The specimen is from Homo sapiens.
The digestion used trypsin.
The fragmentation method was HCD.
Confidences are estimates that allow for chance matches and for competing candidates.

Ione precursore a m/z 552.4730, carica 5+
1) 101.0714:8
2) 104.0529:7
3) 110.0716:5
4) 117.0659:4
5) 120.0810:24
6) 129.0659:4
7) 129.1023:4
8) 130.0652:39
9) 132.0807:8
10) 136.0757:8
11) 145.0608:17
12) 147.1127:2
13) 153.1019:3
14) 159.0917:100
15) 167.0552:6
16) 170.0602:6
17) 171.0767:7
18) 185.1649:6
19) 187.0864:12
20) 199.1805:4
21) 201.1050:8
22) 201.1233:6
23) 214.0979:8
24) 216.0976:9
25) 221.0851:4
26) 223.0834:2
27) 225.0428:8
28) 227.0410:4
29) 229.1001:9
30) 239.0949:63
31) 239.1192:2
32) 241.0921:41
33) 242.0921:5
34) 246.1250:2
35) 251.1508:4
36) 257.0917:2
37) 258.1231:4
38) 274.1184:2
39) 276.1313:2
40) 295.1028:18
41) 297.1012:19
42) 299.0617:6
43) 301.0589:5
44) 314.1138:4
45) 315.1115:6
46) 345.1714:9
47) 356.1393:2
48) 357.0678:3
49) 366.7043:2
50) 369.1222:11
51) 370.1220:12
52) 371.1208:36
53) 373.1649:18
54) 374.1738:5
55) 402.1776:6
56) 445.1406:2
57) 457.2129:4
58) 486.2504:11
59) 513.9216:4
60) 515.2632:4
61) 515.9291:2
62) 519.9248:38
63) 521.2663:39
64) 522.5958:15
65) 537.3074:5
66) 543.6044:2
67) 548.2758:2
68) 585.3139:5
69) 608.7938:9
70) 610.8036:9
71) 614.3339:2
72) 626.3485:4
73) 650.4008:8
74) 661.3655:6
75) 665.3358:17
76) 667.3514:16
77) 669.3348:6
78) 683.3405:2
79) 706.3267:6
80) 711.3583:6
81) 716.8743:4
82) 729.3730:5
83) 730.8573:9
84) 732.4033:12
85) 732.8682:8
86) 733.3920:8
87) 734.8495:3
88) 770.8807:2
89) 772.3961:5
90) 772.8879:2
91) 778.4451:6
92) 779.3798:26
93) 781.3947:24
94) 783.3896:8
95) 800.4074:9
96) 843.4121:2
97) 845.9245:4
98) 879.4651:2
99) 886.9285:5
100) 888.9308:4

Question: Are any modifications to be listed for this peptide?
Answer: The answer is no.

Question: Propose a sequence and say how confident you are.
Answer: {"WWIVGSAWSGAPMIDNSHHTHLQK": "99%"}

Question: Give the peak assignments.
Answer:
147.1127: y1+
608.7938: y10++
665.3358: y11++
730.8573: y12++
779.3798: y13++
519.9248: y13+++
543.6044: y14+++
843.4121: y15++
886.9285: y16++
373.1649: b2+
486.2504: b3+
585.3139: b4+
729.3730: b6+
800.4074: b7+
129.1023: y1-H2O+
711.3583: b6-H2O+
345.1714: a2+
216.0976: GSA internal
402.1776: GSAW internal
457.2129: PMID internal
101.0714: imm Q
104.0529: imm M
110.0716: imm H
159.0917: imm W

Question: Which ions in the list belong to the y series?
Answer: y1, y10, y11, y12, y13, y14, y15 and y16.

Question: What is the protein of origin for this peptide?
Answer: Nucleolar MIF4G domain-containing protein 1 (NOM1, Q5C9Z4), residues 609 to 632.

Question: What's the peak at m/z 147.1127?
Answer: Peak at m/z 147.1127, assigned y1+: the last residue (K), charge 1+.

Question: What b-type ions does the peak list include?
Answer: b2, b3, b4, b6 and b7.